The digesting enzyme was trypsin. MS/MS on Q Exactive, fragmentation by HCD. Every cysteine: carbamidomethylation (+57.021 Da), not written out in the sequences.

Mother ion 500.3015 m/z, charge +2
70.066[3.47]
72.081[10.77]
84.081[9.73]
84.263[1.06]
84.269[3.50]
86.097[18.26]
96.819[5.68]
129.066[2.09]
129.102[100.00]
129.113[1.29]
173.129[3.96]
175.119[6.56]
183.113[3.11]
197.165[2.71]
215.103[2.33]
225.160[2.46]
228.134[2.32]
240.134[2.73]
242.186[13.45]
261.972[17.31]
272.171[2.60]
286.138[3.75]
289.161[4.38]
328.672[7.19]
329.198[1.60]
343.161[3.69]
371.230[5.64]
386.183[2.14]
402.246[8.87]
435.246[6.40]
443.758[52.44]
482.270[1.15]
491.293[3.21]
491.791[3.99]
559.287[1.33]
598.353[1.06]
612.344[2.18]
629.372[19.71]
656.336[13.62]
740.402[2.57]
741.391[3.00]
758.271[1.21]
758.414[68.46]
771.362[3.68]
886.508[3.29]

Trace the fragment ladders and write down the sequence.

A precursor at m/z 500.3015 with charge 2+ means a neutral mass of 998.588 Da.

y series from the C-terminal end, starting value H2O + H+ (19.018):
y1 175.119: +156.101 = R
y2 289.161: +114.042 = N
y3 402.246: +113.085 = L/I
y5 629.372: +227.126 = a gap, perhaps A + R, or L/I + N, or Q + V
y6 758.414: +129.042 = E
y7 886.508: +128.094 = K
Last y ion to MH+: 113.09 = L/I

Beginning at a proton (1.007), read the b ions from the N-terminus:
b2 242.186: +241.179 = a gap, perhaps K + L/I
b3 371.230: +129.044 = E
b5 598.353: +227.123 = a gap, perhaps A + R, or L/I + N, or Q + V
What is left from the last b ion to MH+ less water: 383.23 = an unresolved gap

Together the steps give LKE(227.123 Da)LNR, with each open stretch written as its mass. L = Leu or Ile.

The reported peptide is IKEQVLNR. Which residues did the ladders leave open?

QV accounts for the 227.123 gap (calc. 227.127).
Its calculated mass is 998.587 Da, and the precursor gives 998.588.

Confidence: almost certain, 99%
Ions assigned: 72.081 -> immonium V | 84.081 -> immonium K-17 | 86.097 -> immonium L/I | 129.113 -> immonium R | 175.119 -> y1 | 225.160 -> b2-17 | 228.134 -> internal QV | 242.186 -> b2 | 289.161 -> y2 | 371.230 -> b3 | 402.246 -> y3 | 435.246 -> y7-17^2+ | 443.758 -> y7^2+ | 491.293 -> prec-18^2+ | 491.791 -> prec-17^2+ | 598.353 -> b5 | 612.344 -> y5-17 | 629.372 -> y5 | 740.402 -> y6-18 | 741.391 -> y6-17 | 758.414 -> y6 | 886.508 -> y7